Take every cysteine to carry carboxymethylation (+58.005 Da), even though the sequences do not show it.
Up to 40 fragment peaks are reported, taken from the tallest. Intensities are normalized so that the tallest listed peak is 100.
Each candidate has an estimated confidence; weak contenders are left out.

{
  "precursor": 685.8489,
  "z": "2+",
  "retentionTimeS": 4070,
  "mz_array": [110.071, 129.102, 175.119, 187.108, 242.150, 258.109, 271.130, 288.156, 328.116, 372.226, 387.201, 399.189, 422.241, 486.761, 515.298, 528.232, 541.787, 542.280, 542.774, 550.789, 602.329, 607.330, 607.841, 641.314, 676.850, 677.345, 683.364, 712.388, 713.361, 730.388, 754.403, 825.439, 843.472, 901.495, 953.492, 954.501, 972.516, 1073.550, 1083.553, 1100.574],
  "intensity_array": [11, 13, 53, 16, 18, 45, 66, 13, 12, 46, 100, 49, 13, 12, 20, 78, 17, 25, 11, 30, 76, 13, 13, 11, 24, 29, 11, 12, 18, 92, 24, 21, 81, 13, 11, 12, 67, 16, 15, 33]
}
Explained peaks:
y3 387.201
y6 730.388
y7 843.472
b4 528.232
y5 602.329
y8 972.516
b2 271.130
y1 175.119
b3 399.189
int(QE) 258.109
y9 1100.574
y9++ 550.789
precursor-NH3++ 677.345
y9-NH3++ 542.280
precursor-H2O++ 676.850
y4 515.298
y6-NH3 713.361
int(IQ) 242.150
y9-H2O++ 541.787
y9-NH3 1083.553
y7++ 422.241
y10++ 607.330
y8-H2O 954.501
y8++ 486.761
b5 641.314
Putative peptide: (fo)-EIQELQSKPDR (good, 90%)
Molecular formula: C57H95N17O22; Calculated mass: 1369.6838 Da; Precursor error: -0.4 ppm; Intensity explained: 80%; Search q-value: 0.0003; Taxon: Homo sapiens; Measured neutral mass: 1369.683 Da; Order not shown by the fragments: P9-D10

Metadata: In terms of species, the sample is from Homo sapiens. Digestion of the proteins employed trypsin. Tandem mass spectra were obtained on Orbitrap Fusion.